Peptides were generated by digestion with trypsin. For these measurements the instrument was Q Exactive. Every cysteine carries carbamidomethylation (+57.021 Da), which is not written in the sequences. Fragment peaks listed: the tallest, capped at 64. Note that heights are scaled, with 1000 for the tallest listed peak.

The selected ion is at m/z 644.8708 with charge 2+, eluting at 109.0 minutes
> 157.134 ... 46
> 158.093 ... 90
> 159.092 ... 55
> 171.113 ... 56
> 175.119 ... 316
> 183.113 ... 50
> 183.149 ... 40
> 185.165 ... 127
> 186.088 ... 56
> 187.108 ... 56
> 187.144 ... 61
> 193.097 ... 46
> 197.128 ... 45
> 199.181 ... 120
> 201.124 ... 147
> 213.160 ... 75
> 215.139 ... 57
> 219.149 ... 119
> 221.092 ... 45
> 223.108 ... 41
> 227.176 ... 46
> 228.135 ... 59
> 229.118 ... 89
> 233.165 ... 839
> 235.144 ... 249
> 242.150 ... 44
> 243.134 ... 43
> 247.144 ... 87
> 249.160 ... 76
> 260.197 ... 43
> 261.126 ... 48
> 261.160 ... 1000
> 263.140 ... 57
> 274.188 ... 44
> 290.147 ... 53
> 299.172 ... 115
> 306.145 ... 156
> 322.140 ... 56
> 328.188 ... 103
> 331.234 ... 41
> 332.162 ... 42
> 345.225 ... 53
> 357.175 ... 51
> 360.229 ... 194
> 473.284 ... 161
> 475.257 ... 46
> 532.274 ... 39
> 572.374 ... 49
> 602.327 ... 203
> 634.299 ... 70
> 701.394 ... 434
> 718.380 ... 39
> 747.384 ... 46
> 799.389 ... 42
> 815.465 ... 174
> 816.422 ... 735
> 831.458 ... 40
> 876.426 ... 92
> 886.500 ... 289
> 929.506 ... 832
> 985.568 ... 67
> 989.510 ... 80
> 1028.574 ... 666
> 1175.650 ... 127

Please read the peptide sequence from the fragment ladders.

The neutral mass is 1287.727 Da for the 2+ precursor at m/z 644.8708.

Reading the y ions from the C-terminus, with water plus a proton (19.018) as the start:
y1 175.119: +156.101 = R
y2 274.188: +99.069 = V
y3 345.225: +71.037 = A
y4 473.284: +128.059 = Q
y5 602.327: +129.043 = E
y6 701.394: +99.067 = V
y7 816.422: +115.028 = D
y8 929.506: +113.084 = L/I
y9 1028.574: +99.068 = V
y10 1175.650: +147.076 = F
Gap from the last y ion to MH+: 113.08 = L/I

b ladder, read from the N-terminal end, beginning with a proton (1.007):
b2 261.160: +260.153 = tentatively F + L/I, order unknown
b3 360.229: +99.069 = V

The peptide assignment is IFVLDVEQAVR, for which the calculated mass is 1287.719 Da. Caveat: nothing in these steps tells L from I.

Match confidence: secure, 99%
What each peak is:
158.093 → y1-NH3
171.113 → int. AV
175.119 → y1
185.165 → int. VL-CO
201.124 → int. LD-CO
213.160 → int. VL
219.149 → int. FV-CO
229.118 → int. LD
233.165 → a2
247.144 → int. FV
261.160 → b2
274.188 → y2
299.172 → int. QAV
328.188 → int. VLD
345.225 → y3
357.175 → int. VEQ
360.229 → b3
473.284 → y4
475.257 → int. FVLD
602.327 → y5
701.394 → y6
799.389 → y7-NH3
816.422 → y7
929.506 → y8
1028.574 → y9
1175.650 → y10
Probable co-eluting peptide: AAYVAGADLQALK [z=2] - y2 260.197, b3 306.145, y3 331.234, y5 572.374, y8 815.465, y9 886.500, y10 985.568